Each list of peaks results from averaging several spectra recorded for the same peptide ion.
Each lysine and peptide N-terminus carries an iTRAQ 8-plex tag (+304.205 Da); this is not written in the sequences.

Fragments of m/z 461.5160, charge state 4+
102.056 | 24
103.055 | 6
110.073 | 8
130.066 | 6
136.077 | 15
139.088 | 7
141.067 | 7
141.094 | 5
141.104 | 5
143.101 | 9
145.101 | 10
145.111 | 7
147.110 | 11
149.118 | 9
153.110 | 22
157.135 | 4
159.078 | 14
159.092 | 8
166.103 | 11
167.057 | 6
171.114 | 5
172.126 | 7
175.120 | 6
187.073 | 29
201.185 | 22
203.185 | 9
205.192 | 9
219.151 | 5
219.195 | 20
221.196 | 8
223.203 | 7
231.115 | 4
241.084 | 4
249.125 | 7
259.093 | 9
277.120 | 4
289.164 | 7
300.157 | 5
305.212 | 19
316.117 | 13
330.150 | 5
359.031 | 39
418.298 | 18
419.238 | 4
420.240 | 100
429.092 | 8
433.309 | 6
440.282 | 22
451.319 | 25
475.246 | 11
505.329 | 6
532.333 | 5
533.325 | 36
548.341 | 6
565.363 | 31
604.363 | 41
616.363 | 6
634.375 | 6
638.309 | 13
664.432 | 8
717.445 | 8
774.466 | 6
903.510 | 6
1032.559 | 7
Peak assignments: {"immonium E": 102.06, "internal LGE": 300.16, "whole tag": 305.21, "internal GEE": 316.12, "b1": 420.24, "y1-H2O": 433.31, "y1": 451.32, "a2": 505.33, "b2": 533.33, "y2-NH3": 548.34, "y2": 565.36, "b3": 604.36, "y3": 664.43, "b4": 717.45, "b5": 774.47, "b6": 903.51, "b7": 1032.56}
Sequences that fit:
  DIALGEEFVNK | 99%
Molecular formula: C69[13C]14H135N19[15N]2O25; From protein: Malate dehydrogenase (mdh, P61889); Protein's organism: Escherichia coli; Residues whose order the peaks leave open: none

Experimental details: The sample was taken from Escherichia coli. Fragment ions were generated by HCD.